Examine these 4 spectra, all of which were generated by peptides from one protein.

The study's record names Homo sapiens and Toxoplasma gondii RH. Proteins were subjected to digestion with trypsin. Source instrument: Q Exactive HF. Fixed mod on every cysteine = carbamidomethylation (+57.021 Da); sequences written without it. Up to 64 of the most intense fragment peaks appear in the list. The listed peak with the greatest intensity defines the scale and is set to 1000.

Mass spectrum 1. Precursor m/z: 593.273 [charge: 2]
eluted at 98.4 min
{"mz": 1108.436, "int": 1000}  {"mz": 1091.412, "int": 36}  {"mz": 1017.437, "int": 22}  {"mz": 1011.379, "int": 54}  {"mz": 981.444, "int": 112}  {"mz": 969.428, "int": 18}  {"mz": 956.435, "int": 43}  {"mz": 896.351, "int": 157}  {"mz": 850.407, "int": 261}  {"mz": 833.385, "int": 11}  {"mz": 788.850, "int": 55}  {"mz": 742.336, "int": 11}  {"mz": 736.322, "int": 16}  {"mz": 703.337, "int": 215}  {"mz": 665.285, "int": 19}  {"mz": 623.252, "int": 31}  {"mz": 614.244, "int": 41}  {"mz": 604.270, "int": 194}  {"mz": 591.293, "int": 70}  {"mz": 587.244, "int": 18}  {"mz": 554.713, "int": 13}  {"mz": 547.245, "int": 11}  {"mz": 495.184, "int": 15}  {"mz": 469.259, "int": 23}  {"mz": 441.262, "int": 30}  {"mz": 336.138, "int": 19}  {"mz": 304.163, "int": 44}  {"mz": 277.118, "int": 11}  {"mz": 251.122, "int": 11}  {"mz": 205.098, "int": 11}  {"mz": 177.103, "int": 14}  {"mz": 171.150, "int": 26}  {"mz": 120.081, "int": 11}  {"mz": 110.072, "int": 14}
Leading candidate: GFMFVGQDER, confident, 99%
Assignments:
{"mz": 1108.436, "int": 1000}[none]  {"mz": 1091.412, "int": 36}[none]  {"mz": 1017.437, "int": 22}[none]  {"mz": 1011.379, "int": 54}[none]  {"mz": 981.444, "int": 112}[y8]  {"mz": 969.428, "int": 18}[none]  {"mz": 956.435, "int": 43}[none]  {"mz": 896.351, "int": 157}[none]  {"mz": 850.407, "int": 261}[y7]  {"mz": 833.385, "int": 11}[y7-NH3]  {"mz": 788.850, "int": 55}[none]  {"mz": 742.336, "int": 11}[none]  {"mz": 736.322, "int": 16}[none]  {"mz": 703.337, "int": 215}[y6]  {"mz": 665.285, "int": 19}[none]  {"mz": 623.252, "int": 31}[none]  {"mz": 614.244, "int": 41}[none]  {"mz": 604.270, "int": 194}[y5]  {"mz": 591.293, "int": 70}[none]  {"mz": 587.244, "int": 18}[y5-NH3]  {"mz": 554.713, "int": 13}[none]  {"mz": 547.245, "int": 11}[y4]  {"mz": 495.184, "int": 15}[none]  {"mz": 469.259, "int": 23}[none]  {"mz": 441.262, "int": 30}[none]  {"mz": 336.138, "int": 19}[b3]  {"mz": 304.163, "int": 44}[y2]  {"mz": 277.118, "int": 11}[none]  {"mz": 251.122, "int": 11}[none]  {"mz": 205.098, "int": 11}[b2]  {"mz": 177.103, "int": 14}[a2]  {"mz": 171.150, "int": 26}[none]  {"mz": 120.081, "int": 11}[immonium F]  {"mz": 110.072, "int": 14}[none]

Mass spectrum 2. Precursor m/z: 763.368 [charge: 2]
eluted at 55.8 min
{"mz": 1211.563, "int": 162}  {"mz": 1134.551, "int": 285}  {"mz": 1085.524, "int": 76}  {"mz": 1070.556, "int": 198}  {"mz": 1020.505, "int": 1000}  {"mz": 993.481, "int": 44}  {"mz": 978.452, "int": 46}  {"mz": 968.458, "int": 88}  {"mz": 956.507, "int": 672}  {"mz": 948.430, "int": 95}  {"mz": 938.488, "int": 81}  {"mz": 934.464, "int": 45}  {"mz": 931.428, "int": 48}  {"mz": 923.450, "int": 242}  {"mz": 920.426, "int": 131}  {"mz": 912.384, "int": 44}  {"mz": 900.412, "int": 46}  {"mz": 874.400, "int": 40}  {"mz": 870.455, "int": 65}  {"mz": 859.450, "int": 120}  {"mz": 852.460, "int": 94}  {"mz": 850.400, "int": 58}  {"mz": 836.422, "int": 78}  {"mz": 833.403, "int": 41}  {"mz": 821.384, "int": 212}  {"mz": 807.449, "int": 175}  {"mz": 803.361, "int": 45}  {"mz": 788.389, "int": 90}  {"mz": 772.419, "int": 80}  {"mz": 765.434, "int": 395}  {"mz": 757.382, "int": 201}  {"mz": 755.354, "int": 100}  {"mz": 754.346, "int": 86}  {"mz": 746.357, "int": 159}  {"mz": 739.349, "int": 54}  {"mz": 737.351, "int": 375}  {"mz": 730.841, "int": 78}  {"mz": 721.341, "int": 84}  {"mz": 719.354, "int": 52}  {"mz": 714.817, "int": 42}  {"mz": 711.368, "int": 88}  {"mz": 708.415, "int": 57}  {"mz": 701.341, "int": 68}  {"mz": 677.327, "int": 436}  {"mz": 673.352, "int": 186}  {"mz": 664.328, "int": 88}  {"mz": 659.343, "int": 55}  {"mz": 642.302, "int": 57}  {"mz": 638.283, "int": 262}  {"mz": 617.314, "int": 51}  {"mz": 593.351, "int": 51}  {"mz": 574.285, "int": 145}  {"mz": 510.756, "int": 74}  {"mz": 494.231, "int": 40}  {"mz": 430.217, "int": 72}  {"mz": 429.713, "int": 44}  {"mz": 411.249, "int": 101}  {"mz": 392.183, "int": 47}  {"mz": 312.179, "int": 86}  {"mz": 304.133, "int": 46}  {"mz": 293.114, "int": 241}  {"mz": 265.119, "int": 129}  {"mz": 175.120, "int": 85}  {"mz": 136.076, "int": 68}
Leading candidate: YEVNPSVVGSM[+15.9949]EAK, confident, 99%
Assignments:
{"mz": 1211.563, "int": 162}[none]  {"mz": 1134.551, "int": 285}[y11]  {"mz": 1085.524, "int": 76}[none]  {"mz": 1070.556, "int": 198}[y11-CH4SO]  {"mz": 1020.505, "int": 1000}[y10]  {"mz": 993.481, "int": 44}[none]  {"mz": 978.452, "int": 46}[none]  {"mz": 968.458, "int": 88}[none]  {"mz": 956.507, "int": 672}[y10-CH4SO]  {"mz": 948.430, "int": 95}[none]  {"mz": 938.488, "int": 81}[none]  {"mz": 934.464, "int": 45}[none]  {"mz": 931.428, "int": 48}[none]  {"mz": 923.450, "int": 242}[y9]  {"mz": 920.426, "int": 131}[none]  {"mz": 912.384, "int": 44}[none]  {"mz": 900.412, "int": 46}[none]  {"mz": 874.400, "int": 40}[none]  {"mz": 870.455, "int": 65}[none]  {"mz": 859.450, "int": 120}[y9-CH4SO]  {"mz": 852.460, "int": 94}[none]  {"mz": 850.400, "int": 58}[none]  {"mz": 836.422, "int": 78}[y8]  {"mz": 833.403, "int": 41}[none]  {"mz": 821.384, "int": 212}[none]  {"mz": 807.449, "int": 175}[none]  {"mz": 803.361, "int": 45}[none]  {"mz": 788.389, "int": 90}[none]  {"mz": 772.419, "int": 80}[y8-CH4SO]  {"mz": 765.434, "int": 395}[none]  {"mz": 757.382, "int": 201}[none]  {"mz": 755.354, "int": 100}[none]  {"mz": 754.346, "int": 86}[none]  {"mz": 746.357, "int": 159}[none]  {"mz": 739.349, "int": 54}[none]  {"mz": 737.351, "int": 375}[y7]  {"mz": 730.841, "int": 78}[none]  {"mz": 721.341, "int": 84}[none]  {"mz": 719.354, "int": 52}[none]  {"mz": 714.817, "int": 42}[none]  {"mz": 711.368, "int": 88}[none]  {"mz": 708.415, "int": 57}[none]  {"mz": 701.341, "int": 68}[none]  {"mz": 677.327, "int": 436}[none]  {"mz": 673.352, "int": 186}[y7-CH4SO]  {"mz": 664.328, "int": 88}[none]  {"mz": 659.343, "int": 55}[none]  {"mz": 642.302, "int": 57}[none]  {"mz": 638.283, "int": 262}[y6]  {"mz": 617.314, "int": 51}[y12^2]  {"mz": 593.351, "int": 51}[none]  {"mz": 574.285, "int": 145}[y6-CH4SO]  {"mz": 510.756, "int": 74}[y10^2]  {"mz": 494.231, "int": 40}[y4]  {"mz": 430.217, "int": 72}[none]  {"mz": 429.713, "int": 44}[none]  {"mz": 411.249, "int": 101}[none]  {"mz": 392.183, "int": 47}[b3]  {"mz": 312.179, "int": 86}[none]  {"mz": 304.133, "int": 46}[none]  {"mz": 293.114, "int": 241}[b2]  {"mz": 265.119, "int": 129}[a2]  {"mz": 175.120, "int": 85}[none]  {"mz": 136.076, "int": 68}[immonium Y]

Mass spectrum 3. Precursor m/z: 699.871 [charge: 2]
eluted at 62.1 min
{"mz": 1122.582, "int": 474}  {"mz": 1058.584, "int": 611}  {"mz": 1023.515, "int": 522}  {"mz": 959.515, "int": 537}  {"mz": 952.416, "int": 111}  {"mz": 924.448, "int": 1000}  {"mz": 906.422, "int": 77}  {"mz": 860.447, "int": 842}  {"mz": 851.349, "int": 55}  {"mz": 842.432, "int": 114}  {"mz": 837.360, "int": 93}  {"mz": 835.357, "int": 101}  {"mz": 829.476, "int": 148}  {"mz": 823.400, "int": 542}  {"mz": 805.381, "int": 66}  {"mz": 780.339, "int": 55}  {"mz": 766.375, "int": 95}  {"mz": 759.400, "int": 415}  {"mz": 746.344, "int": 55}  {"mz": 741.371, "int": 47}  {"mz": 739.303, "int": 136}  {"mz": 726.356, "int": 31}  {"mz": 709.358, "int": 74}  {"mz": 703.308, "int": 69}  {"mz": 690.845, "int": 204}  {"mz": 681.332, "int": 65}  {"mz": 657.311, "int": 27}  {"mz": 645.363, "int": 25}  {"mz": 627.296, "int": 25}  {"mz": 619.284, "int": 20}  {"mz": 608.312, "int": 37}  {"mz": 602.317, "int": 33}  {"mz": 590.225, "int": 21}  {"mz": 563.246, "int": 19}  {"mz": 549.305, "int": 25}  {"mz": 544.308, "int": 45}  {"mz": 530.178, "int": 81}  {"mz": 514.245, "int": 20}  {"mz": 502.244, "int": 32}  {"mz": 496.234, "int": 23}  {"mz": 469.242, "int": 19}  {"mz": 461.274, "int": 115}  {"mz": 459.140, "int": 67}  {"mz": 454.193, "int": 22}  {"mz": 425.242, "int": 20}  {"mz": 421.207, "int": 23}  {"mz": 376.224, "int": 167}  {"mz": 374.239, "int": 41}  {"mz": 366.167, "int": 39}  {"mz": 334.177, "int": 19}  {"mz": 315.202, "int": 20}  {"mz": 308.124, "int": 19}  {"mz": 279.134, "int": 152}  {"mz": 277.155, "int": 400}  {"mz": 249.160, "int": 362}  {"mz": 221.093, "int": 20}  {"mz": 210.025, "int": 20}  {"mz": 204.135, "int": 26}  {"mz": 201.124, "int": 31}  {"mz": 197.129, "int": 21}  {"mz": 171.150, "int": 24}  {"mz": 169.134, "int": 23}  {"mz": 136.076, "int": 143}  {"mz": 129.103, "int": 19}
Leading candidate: YIVVTGGTM[+15.9949]SGLGK, confident, 99%
Assignments:
{"mz": 1122.582, "int": 474}[y12]  {"mz": 1058.584, "int": 611}[y12-CH4SO]  {"mz": 1023.515, "int": 522}[y11]  {"mz": 959.515, "int": 537}[y11-CH4SO]  {"mz": 952.416, "int": 111}[none]  {"mz": 924.448, "int": 1000}[y10]  {"mz": 906.422, "int": 77}[none]  {"mz": 860.447, "int": 842}[y10-CH4SO]  {"mz": 851.349, "int": 55}[none]  {"mz": 842.432, "int": 114}[none]  {"mz": 837.360, "int": 93}[none]  {"mz": 835.357, "int": 101}[none]  {"mz": 829.476, "int": 148}[none]  {"mz": 823.400, "int": 542}[y9]  {"mz": 805.381, "int": 66}[y9-H2O]  {"mz": 780.339, "int": 55}[none]  {"mz": 766.375, "int": 95}[y8]  {"mz": 759.400, "int": 415}[y9-CH4SO]  {"mz": 746.344, "int": 55}[none]  {"mz": 741.371, "int": 47}[none]  {"mz": 739.303, "int": 136}[none]  {"mz": 726.356, "int": 31}[none]  {"mz": 709.358, "int": 74}[y7]  {"mz": 703.308, "int": 69}[none]  {"mz": 690.845, "int": 204}[none]  {"mz": 681.332, "int": 65}[none]  {"mz": 657.311, "int": 27}[none]  {"mz": 645.363, "int": 25}[none]  {"mz": 627.296, "int": 25}[none]  {"mz": 619.284, "int": 20}[none]  {"mz": 608.312, "int": 37}[y6]  {"mz": 602.317, "int": 33}[none]  {"mz": 590.225, "int": 21}[none]  {"mz": 563.246, "int": 19}[none]  {"mz": 549.305, "int": 25}[none]  {"mz": 544.308, "int": 45}[y6-CH4SO]  {"mz": 530.178, "int": 81}[none]  {"mz": 514.245, "int": 20}[none]  {"mz": 502.244, "int": 32}[none]  {"mz": 496.234, "int": 23}[none]  {"mz": 469.242, "int": 19}[none]  {"mz": 461.274, "int": 115}[y5]  {"mz": 459.140, "int": 67}[none]  {"mz": 454.193, "int": 22}[none]  {"mz": 425.242, "int": 20}[none]  {"mz": 421.207, "int": 23}[none]  {"mz": 376.224, "int": 167}[b3]  {"mz": 374.239, "int": 41}[y4]  {"mz": 366.167, "int": 39}[none]  {"mz": 334.177, "int": 19}[none]  {"mz": 315.202, "int": 20}[none]  {"mz": 308.124, "int": 19}[none]  {"mz": 279.134, "int": 152}[none]  {"mz": 277.155, "int": 400}[b2]  {"mz": 249.160, "int": 362}[a2]  {"mz": 221.093, "int": 20}[none]  {"mz": 210.025, "int": 20}[none]  {"mz": 204.135, "int": 26}[y2]  {"mz": 201.124, "int": 31}[internal VT]  {"mz": 197.129, "int": 21}[none]  {"mz": 171.150, "int": 24}[none]  {"mz": 169.134, "int": 23}[none]  {"mz": 136.076, "int": 143}[immonium Y]  {"mz": 129.103, "int": 19}[y1-H2O]

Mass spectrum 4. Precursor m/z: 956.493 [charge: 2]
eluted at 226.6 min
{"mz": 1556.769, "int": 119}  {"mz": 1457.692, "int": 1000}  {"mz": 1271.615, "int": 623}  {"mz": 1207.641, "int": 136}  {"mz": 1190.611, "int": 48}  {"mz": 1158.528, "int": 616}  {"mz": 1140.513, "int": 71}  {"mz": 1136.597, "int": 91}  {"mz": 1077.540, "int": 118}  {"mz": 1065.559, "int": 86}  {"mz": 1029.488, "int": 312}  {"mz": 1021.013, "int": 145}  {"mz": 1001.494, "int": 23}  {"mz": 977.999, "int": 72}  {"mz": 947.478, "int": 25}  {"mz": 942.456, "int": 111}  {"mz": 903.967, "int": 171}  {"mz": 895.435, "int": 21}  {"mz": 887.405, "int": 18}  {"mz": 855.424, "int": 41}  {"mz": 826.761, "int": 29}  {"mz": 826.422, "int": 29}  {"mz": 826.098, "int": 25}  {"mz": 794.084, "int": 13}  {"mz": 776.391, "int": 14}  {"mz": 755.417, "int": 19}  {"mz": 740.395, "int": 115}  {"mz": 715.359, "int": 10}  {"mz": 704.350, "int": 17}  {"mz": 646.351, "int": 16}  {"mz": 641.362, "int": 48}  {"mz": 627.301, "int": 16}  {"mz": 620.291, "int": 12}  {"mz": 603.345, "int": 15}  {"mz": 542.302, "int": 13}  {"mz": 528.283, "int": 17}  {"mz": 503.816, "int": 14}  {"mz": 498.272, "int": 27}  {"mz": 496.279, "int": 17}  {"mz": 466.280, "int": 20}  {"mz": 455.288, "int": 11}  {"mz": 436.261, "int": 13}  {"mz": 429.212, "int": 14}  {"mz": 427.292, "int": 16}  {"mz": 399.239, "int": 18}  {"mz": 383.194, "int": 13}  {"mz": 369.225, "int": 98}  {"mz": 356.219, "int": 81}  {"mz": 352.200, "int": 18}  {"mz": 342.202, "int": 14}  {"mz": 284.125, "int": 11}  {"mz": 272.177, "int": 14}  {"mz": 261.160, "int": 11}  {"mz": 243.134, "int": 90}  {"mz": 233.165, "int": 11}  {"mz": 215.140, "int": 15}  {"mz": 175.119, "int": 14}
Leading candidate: LELVWIESSDLEEPPR, confident, 99%
Assignments:
{"mz": 1556.769, "int": 119}[y13]  {"mz": 1457.692, "int": 1000}[y12]  {"mz": 1271.615, "int": 623}[y11]  {"mz": 1207.641, "int": 136}[none]  {"mz": 1190.611, "int": 48}[none]  {"mz": 1158.528, "int": 616}[y10]  {"mz": 1140.513, "int": 71}[y10-H2O]  {"mz": 1136.597, "int": 91}[none]  {"mz": 1077.540, "int": 118}[none]  {"mz": 1065.559, "int": 86}[none]  {"mz": 1029.488, "int": 312}[y9]  {"mz": 1021.013, "int": 145}[none]  {"mz": 1001.494, "int": 23}[none]  {"mz": 977.999, "int": 72}[none]  {"mz": 947.478, "int": 25}[prec-H2O^2]  {"mz": 942.456, "int": 111}[y8]  {"mz": 903.967, "int": 171}[none]  {"mz": 895.435, "int": 21}[none]  {"mz": 887.405, "int": 18}[none]  {"mz": 855.424, "int": 41}[y7]  {"mz": 826.761, "int": 29}[none]  {"mz": 826.422, "int": 29}[y14-H2O^2]  {"mz": 826.098, "int": 25}[none]  {"mz": 794.084, "int": 13}[none]  {"mz": 776.391, "int": 14}[none]  {"mz": 755.417, "int": 19}[none]  {"mz": 740.395, "int": 115}[y6]  {"mz": 715.359, "int": 10}[none]  {"mz": 704.350, "int": 17}[none]  {"mz": 646.351, "int": 16}[none]  {"mz": 641.362, "int": 48}[b5]  {"mz": 627.301, "int": 16}[none]  {"mz": 620.291, "int": 12}[none]  {"mz": 603.345, "int": 15}[none]  {"mz": 542.302, "int": 13}[none]  {"mz": 528.283, "int": 17}[internal ELVW]  {"mz": 503.816, "int": 14}[none]  {"mz": 498.272, "int": 27}[y4]  {"mz": 496.279, "int": 17}[none]  {"mz": 466.280, "int": 20}[none]  {"mz": 455.288, "int": 11}[b4]  {"mz": 436.261, "int": 13}[none]  {"mz": 429.212, "int": 14}[internal WIE]  {"mz": 427.292, "int": 16}[a4]  {"mz": 399.239, "int": 18}[internal LVW]  {"mz": 383.194, "int": 13}[none]  {"mz": 369.225, "int": 98}[y3]  {"mz": 356.219, "int": 81}[b3]  {"mz": 352.200, "int": 18}[y3-NH3]  {"mz": 342.202, "int": 14}[internal ELV]  {"mz": 284.125, "int": 11}[none]  {"mz": 272.177, "int": 14}[none]  {"mz": 261.160, "int": 11}[none]  {"mz": 243.134, "int": 90}[b2]  {"mz": 233.165, "int": 11}[none]  {"mz": 215.140, "int": 15}[a2]  {"mz": 175.119, "int": 14}[y1]

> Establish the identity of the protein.
CTP synthase (BN1205_105030, B6KVB6, Toxoplasma gondii).

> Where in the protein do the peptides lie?
YIVVTGGTMSGLGK (59-72), LELVWIESSDLEEPPR (399-414), YEVNPSVVGSMEAK (560-573), GFMFVGQDER (574-583).

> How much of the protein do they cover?
Residues covered: 54; residues in the protein: 652; coverage: 8%.